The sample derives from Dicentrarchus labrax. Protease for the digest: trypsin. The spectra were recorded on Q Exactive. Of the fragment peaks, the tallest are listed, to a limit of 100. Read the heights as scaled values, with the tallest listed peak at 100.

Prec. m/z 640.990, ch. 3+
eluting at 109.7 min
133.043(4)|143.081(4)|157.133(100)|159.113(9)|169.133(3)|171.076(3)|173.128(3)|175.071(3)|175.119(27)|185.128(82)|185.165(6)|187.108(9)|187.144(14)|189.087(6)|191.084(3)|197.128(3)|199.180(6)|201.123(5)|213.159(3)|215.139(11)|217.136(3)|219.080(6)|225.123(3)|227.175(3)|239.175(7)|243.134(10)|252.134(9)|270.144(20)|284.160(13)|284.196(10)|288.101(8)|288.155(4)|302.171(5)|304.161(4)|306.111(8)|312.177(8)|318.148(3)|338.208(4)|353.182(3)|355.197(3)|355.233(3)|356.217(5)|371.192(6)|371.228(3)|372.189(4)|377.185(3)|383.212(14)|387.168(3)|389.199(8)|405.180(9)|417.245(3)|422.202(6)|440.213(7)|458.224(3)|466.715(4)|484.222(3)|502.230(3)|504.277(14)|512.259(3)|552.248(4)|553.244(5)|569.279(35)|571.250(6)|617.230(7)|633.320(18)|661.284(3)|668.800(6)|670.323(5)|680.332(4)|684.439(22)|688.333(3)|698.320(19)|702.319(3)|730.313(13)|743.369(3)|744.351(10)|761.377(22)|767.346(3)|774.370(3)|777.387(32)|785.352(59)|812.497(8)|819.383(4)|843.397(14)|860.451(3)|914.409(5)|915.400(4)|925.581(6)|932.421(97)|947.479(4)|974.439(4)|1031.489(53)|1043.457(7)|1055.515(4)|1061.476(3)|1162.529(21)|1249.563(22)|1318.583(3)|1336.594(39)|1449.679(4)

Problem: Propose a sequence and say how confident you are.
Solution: ALVSTISSMVFSEGEAHR (confidence 99%)

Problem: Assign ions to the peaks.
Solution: 157.133 [a2], 159.113 [internal VS-CO], 171.076 [internal ST-H2O], 173.128 [internal IS-CO], 175.071 [internal SS], 175.119 [y1], 185.128 [b2], 185.165 [internal LV-CO], 187.108 [internal VS], 187.144 [internal TI-CO], 189.087 [internal ST], 191.084 [internal SM-CO], 197.128 [internal TI-H2O], 201.123 [internal IS], 213.159 [internal LV], 215.139 [internal TI], 219.080 [internal SM], 270.144 [internal VST-H2O], 284.160 [internal STI-H2O], 284.196 [b3], 288.101 [internal SSM-H2O], 288.155 [internal VST], 302.171 [internal STI], 306.111 [internal SSM], 312.177 [y2], 318.148 [internal SMV], 371.228 [b4], 383.212 [y3], 405.180 [internal SSMV], 466.715 [y8^2], 512.259 [y4], 552.248 [y5-NH3], 569.279 [y5], 668.800 [y12^2], 698.320 [y6], 767.346 [y7-H2O], 785.352 [y7], 819.383 [y15^2], 914.409 [y8-H2O], 915.400 [y8-NH3], 932.421 [y8], 1031.489 [y9], 1162.529 [y10], 1249.563 [y11], 1318.583 [y12-H2O], 1336.594 [y12], 1449.679 [y13]

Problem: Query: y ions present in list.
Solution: y1, y2, y3, y4, y5, y6, y7, y8, y9, y10, y11, y12, y13 and y15.

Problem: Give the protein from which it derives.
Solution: Ribosome binding protein 1a (A0A8C4DB07), residues 366 to 383; the same sequence is also encoded elsewhere (other genes: 1).

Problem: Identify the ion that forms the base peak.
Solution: m/z 157.133 represents a2, namely the first 2 residues (AL), charge 1+, minus CO.

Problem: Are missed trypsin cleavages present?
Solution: Missed sites: 0.